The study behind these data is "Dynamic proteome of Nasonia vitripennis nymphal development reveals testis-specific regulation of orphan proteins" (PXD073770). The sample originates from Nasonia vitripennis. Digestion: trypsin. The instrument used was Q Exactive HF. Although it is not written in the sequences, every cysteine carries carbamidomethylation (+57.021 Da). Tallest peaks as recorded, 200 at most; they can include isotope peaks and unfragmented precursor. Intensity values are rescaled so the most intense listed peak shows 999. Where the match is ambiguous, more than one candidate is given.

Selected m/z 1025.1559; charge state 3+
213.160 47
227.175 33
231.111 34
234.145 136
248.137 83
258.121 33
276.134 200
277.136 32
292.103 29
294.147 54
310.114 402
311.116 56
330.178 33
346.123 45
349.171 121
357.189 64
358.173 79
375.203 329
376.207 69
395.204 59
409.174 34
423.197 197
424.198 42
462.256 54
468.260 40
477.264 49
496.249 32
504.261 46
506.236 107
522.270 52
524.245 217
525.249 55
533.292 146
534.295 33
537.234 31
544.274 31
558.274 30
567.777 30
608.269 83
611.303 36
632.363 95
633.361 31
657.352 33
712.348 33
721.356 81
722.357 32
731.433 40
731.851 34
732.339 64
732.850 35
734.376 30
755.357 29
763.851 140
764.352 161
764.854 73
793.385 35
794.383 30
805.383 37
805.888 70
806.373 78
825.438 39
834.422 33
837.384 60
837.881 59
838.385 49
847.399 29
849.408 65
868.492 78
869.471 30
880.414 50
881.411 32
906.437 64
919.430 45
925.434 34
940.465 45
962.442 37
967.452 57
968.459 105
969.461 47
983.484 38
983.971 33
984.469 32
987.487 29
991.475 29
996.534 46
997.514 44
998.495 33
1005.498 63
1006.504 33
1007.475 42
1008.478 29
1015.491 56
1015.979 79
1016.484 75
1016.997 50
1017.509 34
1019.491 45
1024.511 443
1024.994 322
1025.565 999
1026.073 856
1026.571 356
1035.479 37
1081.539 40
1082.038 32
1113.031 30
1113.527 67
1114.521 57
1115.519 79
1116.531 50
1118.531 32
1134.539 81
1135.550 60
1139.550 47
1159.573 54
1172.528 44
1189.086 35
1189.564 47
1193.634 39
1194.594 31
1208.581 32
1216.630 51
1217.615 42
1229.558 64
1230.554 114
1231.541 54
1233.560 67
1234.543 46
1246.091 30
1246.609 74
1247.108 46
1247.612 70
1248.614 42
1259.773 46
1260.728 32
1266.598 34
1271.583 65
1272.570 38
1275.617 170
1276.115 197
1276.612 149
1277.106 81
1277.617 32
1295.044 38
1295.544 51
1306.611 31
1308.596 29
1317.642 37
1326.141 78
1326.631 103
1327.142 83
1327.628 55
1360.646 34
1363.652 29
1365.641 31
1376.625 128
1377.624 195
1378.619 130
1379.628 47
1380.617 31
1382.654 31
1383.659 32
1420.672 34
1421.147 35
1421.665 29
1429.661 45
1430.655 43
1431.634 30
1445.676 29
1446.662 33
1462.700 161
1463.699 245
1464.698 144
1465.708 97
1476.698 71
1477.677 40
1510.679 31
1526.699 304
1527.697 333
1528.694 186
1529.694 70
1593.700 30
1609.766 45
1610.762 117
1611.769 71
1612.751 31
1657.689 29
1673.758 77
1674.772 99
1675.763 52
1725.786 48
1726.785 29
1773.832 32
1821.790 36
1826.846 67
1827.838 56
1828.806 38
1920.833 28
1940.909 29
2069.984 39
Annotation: 234.145 [y2], 292.103 [b3-H2O], 310.114 [b3], 311.116 [b3 isotope], 349.171 [y3], 395.204 [a4], 423.197 [b4], 424.198 [b4 isotope], 462.256 [y4], 496.249 [a5], 506.236 [b5-H2O], 524.245 [b5], 525.249 [b5 isotope], 533.292 [y5], 534.295 [y5 isotope], 567.777 [b11++], 611.303 [internal PLDGVE], 632.363 [y6], 633.361 [y6 isotope], 731.433 [y7], 734.376 [b7], 805.888 [b15++], 849.408 [b8], 868.492 [y8], 906.437 [b9], 987.487 [b10-H2O], 1005.498 [b10], 1006.504 [b10 isotope], 1019.491 [precursor-NH3+++], 1113.031 [y20++], 1113.527 [y20++ isotope], 1134.539 [b11], 1135.550 [b11 isotope], 1216.630 [y11], 1266.598 [y23-H2O++], 1275.617 [y23++], 1276.115 [y23++ isotope], 1276.612 [y23++ 2nd isotope], 1277.106 [y23++ 3rd isotope], 1306.611 [b24++], 1326.141 [y24++], 1420.672 [b26++], 1445.676 [b14-H2O], 1446.662 [y13-NH3], 1463.699 [b14], 1464.698 [b14 isotope], 1465.708 [b14 2nd isotope], 1610.762 [b15], 1611.769 [b15 isotope], 1725.786 [y15], 1726.785 [y15 isotope], 1826.846 [y16], 1827.838 [y16 isotope]
Possible identities:
#1 DGHITPLDGVEITDFSCGYQHVVAIDSK (high, 99%)
Mods: only the fixed ones
Theoretical neutral mass: 3072.4499 Da
Mass error: -1.3 ppm
Explained intensity: 28%
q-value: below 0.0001
Source protein: Protein RCC2 homolog (100119107, A0A7M7QRQ6)
Observed mass: 3072.446 Da
Residues the ladder does not order: D1-H3, P6-L7, S16-C17, G18-Q20, S27-K28
Further peaks fit a co-eluting peptide: QFVFPGTCNYILAQDM[Oxidation]K (2+), giving 276.134 [b2], 294.147 [y2], 375.203 [b3], 409.174 [y3], 522.270 [b4], 537.234 [y4], 608.269 [y5], 721.356 [y6], 1526.699 [y13], 1673.758 [y14]